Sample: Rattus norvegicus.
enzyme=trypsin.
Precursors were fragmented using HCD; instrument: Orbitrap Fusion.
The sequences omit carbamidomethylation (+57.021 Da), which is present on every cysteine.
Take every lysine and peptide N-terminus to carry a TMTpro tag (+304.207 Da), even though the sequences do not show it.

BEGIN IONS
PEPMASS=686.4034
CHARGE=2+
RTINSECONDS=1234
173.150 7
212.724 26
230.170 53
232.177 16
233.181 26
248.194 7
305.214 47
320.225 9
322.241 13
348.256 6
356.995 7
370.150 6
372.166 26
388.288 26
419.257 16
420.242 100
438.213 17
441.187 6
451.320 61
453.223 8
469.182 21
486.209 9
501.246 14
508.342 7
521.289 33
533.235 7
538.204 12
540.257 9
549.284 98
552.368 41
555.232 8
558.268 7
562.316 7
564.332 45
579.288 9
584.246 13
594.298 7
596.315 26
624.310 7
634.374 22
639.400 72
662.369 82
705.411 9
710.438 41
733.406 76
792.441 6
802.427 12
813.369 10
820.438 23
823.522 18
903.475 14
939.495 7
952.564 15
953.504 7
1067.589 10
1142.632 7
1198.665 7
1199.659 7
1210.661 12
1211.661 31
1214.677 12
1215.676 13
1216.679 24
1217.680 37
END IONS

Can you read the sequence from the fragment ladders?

The precursor's neutral mass is 1370.792 Da, given m/z 686.4034 and charge 2+.

Series: y; read from: C-terminus; start: water plus a proton (19.018):
y1 451.320: +432.302 = K(+304.21)
y2 552.368: +101.048 = T
y3 639.400: +87.032 = S
y4 710.438: +71.038 = A
y5 823.522: +113.084 = L/I
y6 952.564: +129.042 = E
Taking the last y ion from MH+ leaves 419.24 = D with the terminal +304.21

b ladder, starting at 1.007 for a proton, read from the N-terminus:
b1 420.242: +419.235 = D with the terminal +304.21
b2 549.284: +129.042 = E
b3 662.369: +113.085 = L/I
b4 733.406: +71.037 = A
b5 820.438: +87.032 = S
Remaining mass between the last b ion and MH+ - H2O: 533.35 = maybe K(+304.21) + T; order not shown

Calculated mass 1370.790 Da; matched peptide DELASTK. The mass differences alone cannot distinguish L from I.

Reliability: 0.99
Marked peaks:
* 451.320 = y1 +K
* 552.368 = y2 +T
* 639.400 = y3 +S
* 710.438 = y4 +A
* 823.522 = y5 +L
* 952.564 = y6 +E
* 420.242 = b1 +D
* 549.284 = b2 +E
* 662.369 = b3 +L
* 733.406 = b4 +A
* 820.438 = b5 +S
* 802.427 = b5-H2O
* 903.475 = b6-H2O
* 521.289 = a2
* 634.374 = a3
* 705.411 = a4
* 792.441 = a5
* 305.214 = cleaved tag